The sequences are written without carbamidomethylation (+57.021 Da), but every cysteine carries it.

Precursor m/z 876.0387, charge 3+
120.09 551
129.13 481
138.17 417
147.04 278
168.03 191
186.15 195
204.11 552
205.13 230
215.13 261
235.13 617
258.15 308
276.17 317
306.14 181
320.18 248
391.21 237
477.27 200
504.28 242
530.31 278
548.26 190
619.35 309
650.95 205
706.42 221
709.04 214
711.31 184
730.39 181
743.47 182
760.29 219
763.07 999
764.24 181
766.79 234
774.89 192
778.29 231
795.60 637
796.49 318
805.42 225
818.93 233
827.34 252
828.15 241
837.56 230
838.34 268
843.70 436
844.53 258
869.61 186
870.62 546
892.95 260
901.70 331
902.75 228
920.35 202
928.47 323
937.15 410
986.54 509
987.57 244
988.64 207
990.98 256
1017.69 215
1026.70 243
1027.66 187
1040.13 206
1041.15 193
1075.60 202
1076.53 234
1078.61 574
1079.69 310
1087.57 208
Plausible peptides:
* ELPHAAGAGDASDHSGS(ph)PEQQLDEK | moderate
* ELPHAAGAGDASDHS(ph)GSPEQQLDEK | very weak
Organism: Homo sapiens
Labelled peaks (first sequence): y1-H2O 129.13; y1 147.04; a2 215.13; y2 276.17; y3 391.21; b4 477.27; y4 504.28; b5-H2O or b12-H2O++ 530.31; b5 548.26; b6 619.35; b15++ or y12-H2O++ 709.04; y6-NH3 743.47; y6 760.29; y22+++ or y23-H3PO4+++ 763.07; y23+++ 795.60; y15-H3PO4++ 805.42; y14++ 818.93; p-H3PO4+++ 843.70; b18++ 869.61; y8 986.54; y8 13C 987.57; y20-H3PO4++ 990.98; y21-H3PO4++ 1026.70; y20++ 1040.13; y21++ 1075.60

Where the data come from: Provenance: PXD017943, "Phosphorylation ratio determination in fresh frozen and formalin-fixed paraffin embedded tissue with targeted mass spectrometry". Species: Homo sapiens. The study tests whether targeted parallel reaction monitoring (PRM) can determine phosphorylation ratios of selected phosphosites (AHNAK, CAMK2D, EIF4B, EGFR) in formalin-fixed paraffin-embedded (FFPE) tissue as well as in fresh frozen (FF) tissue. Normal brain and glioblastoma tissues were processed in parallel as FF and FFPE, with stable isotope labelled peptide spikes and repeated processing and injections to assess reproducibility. Experimental condition: material: fresh frozen brain tissue; clinical group: normal brain. Mass spectrometer: Orbitrap Fusion Lumos. Low-resolution MS/MS; allow 0.5 m/z on fragment masses.